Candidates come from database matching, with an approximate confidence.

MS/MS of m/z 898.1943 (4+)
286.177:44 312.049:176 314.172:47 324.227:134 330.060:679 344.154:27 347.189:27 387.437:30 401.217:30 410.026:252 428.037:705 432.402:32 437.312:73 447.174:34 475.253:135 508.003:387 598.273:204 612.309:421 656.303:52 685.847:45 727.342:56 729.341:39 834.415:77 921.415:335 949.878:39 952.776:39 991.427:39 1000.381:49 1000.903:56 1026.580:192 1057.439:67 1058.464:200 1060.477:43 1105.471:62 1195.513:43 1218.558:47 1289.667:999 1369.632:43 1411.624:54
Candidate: KVTIAELDGVKPLLITGADDDDDHHGHDHGAAEK (very likely)
Modified residues: none; Formula: C153H241N45O55; Calculated mass: 3588.7445 Da; Explained intensity: 35%; Bonds covered: 11 of 33; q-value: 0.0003
Labelled peaks:
347.189 → y3
475.253 → y5
612.309 → y6
727.342 → y7
921.415 → y9
1058.464 → y10
1195.513 → y11
598.273 → y11 2+
949.878 → y18 2+
1000.381 → y19 2+
1218.558 → y23 2+
1026.580 → b10
286.177 → internal TIA
314.172 → internal IAE
324.227 → internal PLL
437.312 → internal PLLI
447.174 → internal DHHG

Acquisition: The proteins were cleaved with trypsin.